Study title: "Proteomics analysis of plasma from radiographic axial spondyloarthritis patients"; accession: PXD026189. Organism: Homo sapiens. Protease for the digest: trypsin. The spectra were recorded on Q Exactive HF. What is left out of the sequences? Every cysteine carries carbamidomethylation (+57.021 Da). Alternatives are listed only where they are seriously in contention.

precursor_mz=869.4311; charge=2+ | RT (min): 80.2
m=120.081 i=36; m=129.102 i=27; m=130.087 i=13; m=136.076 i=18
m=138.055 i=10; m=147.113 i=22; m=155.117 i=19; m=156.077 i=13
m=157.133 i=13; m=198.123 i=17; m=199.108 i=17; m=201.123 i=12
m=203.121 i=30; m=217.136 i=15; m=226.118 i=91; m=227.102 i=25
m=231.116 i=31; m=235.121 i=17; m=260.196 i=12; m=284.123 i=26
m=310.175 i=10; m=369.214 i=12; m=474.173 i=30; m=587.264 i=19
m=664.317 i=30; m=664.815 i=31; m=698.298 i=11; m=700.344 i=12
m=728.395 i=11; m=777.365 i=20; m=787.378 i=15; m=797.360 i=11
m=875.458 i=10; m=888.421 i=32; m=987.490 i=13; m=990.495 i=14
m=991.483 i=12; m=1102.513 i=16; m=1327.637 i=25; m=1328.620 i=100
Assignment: ALPQPQ(deam)N(deam)VTSLLGCTH
P(correct): 75%
Next best: ALPQ(deam)PQN(deam)VTSLLGCTH 20%
Marked peaks (first sequence):
- y1, 156.077
- y4, 474.173
- y5, 587.264
- y6, 700.344
- y7, 787.378
- y8, 888.421
- y9, 987.490
- y10, 1102.513
- y12, 1328.620
- y12^2+, 664.815
- y14^2+, 777.365
- a2, 157.133